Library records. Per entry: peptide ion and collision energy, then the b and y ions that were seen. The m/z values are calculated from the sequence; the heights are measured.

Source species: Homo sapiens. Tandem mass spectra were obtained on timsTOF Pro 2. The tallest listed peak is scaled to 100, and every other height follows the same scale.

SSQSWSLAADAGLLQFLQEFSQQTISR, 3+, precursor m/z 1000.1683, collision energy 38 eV
390.162/17.2 <b4>
476.283/34.4 <y4>
604.341/60.9 <y5>
819.432/100.0 <y7>
847.394/15.6 <b8>
966.500/35.9 <y8>
1033.458/67.2 <b10>
1095.543/15.6 <y9>
1161.517/18.8 <b12>
1223.601/43.8 <y10>
1274.601/15.6 <b13>
1483.754/79.7 <y12>

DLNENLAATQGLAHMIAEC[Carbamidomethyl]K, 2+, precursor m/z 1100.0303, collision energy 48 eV
307.143/41.6 <y2>
436.186/20.8 <y3>
472.204/33.7 <b4>
507.223/67.3 <y4>
620.307/11.9 <y5>
699.331/46.5 <b6>
751.348/100.0 <y6>
770.368/9.9 <b7>
888.407/10.9 <y7>
959.444/10.9 <y8>
1072.528/27.7 <y9>
1129.549/22.8 <y10>
1311.654/23.8 <b13>
1500.730/20.8 <y14>
1613.814/22.8 <y15>

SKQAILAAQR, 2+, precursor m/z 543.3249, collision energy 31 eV
303.178/21.8 <y2>
344.193/68.3 <b3>
374.215/32.2 <y3>
415.230/23.4 <b4>
445.252/46.4 <y4>
528.314/11.9 <b5>
558.336/54.3 <y5>
641.398/5.2 <b6>
671.420/63.5 <y6>
712.435/9.1 <b7>
742.457/54.8 <y7>
870.516/100.0 <y8>

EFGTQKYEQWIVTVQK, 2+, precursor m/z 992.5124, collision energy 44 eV
374.240/100.0 <y3>
574.356/19.0 <y5>
854.404/20.9 <b7>
983.447/23.8 <b8>
1410.669/9.5 <b11>

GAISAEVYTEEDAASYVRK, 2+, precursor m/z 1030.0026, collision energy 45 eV
400.219/48.1 <b5>
402.282/44.3 <y3>
529.262/58.3 <b6>
628.330/31.6 <b7>
652.378/27.9 <y5>
723.415/55.7 <y6>
791.393/13.9 <b8>
794.452/69.6 <y7>
892.441/26.6 <b9>
909.479/43.0 <y8>
1021.484/29.1 <b10>
1038.521/12.7 <y9>
1150.526/50.6 <b11>
1167.564/27.9 <y10>
1265.553/64.6 <b12>
1268.612/30.4 <y11>
1431.675/100.0 <y12>
1530.743/30.4 <y13>
1659.786/55.7 <y14>

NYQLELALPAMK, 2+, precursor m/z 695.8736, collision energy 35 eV
278.153/33.7 <y2>
349.190/25.3 <y3>
406.172/83.2 <b3>
446.243/100.0 <y4>
519.256/23.2 <b4>
559.327/65.3 <y5>
630.364/68.4 <y6>
648.299/32.6 <b5>
743.448/64.2 <y7>
761.383/36.8 <b6>
832.420/49.5 <b7>
872.491/46.3 <y8>
945.504/53.7 <b8>
985.575/36.8 <y9>
1113.594/83.2 <b10>
1113.634/13.7 <y10>
1276.697/26.3 <y11>

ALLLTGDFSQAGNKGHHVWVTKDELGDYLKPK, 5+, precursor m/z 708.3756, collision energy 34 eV
244.166/30.0 <y2>
298.213/77.5 <b3>
372.261/12.5 <y3>
467.274/81.2 <y8²⁺>
512.344/13.7 <b5>
648.408/62.5 <y5>
703.880/100.0 <y12²⁺>
708.878/41.3 <b14²⁺>
763.435/43.8 <y6>
820.456/40.0 <y7>
846.454/50.0 <y14²⁺>
895.988/53.8 <y15²⁺>
933.540/80.0 <y8>
1061.558/30.0 <y18²⁺>
1354.201/26.2 <y24²⁺>

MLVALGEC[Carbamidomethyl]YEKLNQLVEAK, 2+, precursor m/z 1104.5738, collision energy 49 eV
347.193/100.0 <y3>
415.237/46.0 <b4>
446.261/27.0 <y4>
528.321/22.2 <b5>
559.345/15.9 <y5>
585.343/39.7 <b6>
1042.625/87.3 <y9>
1166.522/55.6 <b10>
1171.668/17.5 <y10>
1294.617/50.8 <b11>
1494.762/42.8 <y12>
1680.826/33.3 <y14>

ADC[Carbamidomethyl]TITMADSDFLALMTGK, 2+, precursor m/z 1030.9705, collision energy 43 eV
305.182/73.9 <y3>
448.150/100.0 <b4>
561.234/58.7 <b5>
1082.555/73.9 <y10>
1399.660/21.7 <y13>
1500.707/21.7 <y14>

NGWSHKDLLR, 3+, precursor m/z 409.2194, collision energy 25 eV
175.119/100.0 <y1>
391.238/93.4 <y6²⁺>
401.287/45.3 <y3>
434.754/41.5 <y7²⁺>
516.314/57.6 <y4>
527.793/84.0 <y8²⁺>
556.304/50.9 <y9²⁺>
644.409/30.2 <y5>
868.500/12.3 <y7>

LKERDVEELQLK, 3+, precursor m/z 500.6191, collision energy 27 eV
260.197/34.6 <y2>
371.229/87.6 <b3>
435.738/13.6 <b7²⁺>
500.259/71.6 <b8²⁺>
501.340/44.4 <y4>
527.330/51.9 <b4>
556.801/58.0 <b9²⁺>
565.314/83.9 <y9²⁺>
620.830/37.0 <b10²⁺>
629.836/74.1 <y10²⁺>
630.382/55.6 <y5>
642.357/100.0 <b5>
693.883/70.4 <y11²⁺>
741.425/46.9 <b6>
759.425/56.8 <y6>
870.468/50.6 <b7>
999.511/48.1 <b8>
1112.595/59.3 <b9>

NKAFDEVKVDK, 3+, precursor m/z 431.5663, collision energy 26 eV
243.145/10.6 <b2>
262.140/83.0 <y2>
294.689/47.9 <y5²⁺>
314.182/100.0 <b3>
361.208/63.8 <y3>
416.724/11.7 <y7²⁺>
461.251/53.2 <b4>
489.303/16.0 <y4>
490.258/57.5 <y8²⁺>
576.278/44.7 <b5>
588.372/42.6 <y5>
705.320/63.8 <b6>
717.414/72.4 <y6>
832.441/10.6 <y7>
979.509/18.1 <y8>

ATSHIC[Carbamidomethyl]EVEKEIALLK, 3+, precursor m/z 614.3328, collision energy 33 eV
373.281/93.0 <y3>
397.183/50.9 <b4>
400.174/43.8 <b7²⁺>
444.318/93.0 <y4>
510.267/52.6 <b5>
557.402/79.0 <y5>
642.798/19.3 <b11²⁺>
666.366/70.2 <y11²⁺>
670.298/66.7 <b6>
686.445/79.0 <y6>
699.340/84.2 <b12²⁺>
734.859/24.6 <b13²⁺>
791.401/54.4 <b14²⁺>
799.340/82.5 <b7>
814.540/100.0 <y7>
834.953/36.8 <y14²⁺>
847.943/43.8 <b15²⁺>
898.409/40.4 <b8>
943.582/40.4 <y8>
1027.451/40.4 <b9>
1284.589/54.4 <b11>
1331.724/64.9 <y11>